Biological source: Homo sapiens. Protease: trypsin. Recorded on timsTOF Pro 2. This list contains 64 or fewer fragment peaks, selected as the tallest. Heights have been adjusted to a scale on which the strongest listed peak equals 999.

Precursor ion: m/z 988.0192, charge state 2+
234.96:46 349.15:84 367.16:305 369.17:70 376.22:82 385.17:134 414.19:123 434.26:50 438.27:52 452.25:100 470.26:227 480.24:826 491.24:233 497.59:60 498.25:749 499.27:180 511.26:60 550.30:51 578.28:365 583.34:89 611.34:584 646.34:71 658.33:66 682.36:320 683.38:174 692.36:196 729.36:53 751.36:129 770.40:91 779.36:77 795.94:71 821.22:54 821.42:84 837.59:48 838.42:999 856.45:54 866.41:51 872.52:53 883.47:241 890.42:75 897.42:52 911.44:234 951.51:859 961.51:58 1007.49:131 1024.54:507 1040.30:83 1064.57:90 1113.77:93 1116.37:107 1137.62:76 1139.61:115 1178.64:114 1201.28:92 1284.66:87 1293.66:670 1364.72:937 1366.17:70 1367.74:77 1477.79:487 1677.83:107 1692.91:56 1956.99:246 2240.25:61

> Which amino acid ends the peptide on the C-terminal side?
K, lysine.

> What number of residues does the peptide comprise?
18 amino acid residues.

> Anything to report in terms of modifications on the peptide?
Yes, list cyclisation to pyroglutamate on the N-terminus.

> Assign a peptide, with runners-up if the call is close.
(pyro)-QATTIIADNIIFLSDQTK
Certainty: very high
Close rivals: none in contention

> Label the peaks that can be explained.
- 367.16: b4-H2O
- 376.22: y3
- 385.17: b4
- 470.26: a5
- 480.24: b5-H2O
- 491.24: y4
- 498.25: b5
- 578.28: y5
- 611.34: b6
- 682.36: b7
- 795.94: y14 2+
- 838.42: y7
- 911.44: b9
- 951.51: y8
- 1007.49: b10-NH3
- 1024.54: b10
- 1137.62: b11
- 1178.64: y10
- 1284.66: b12
- 1293.66: y11
- 1364.72: y12
- 1477.79: y13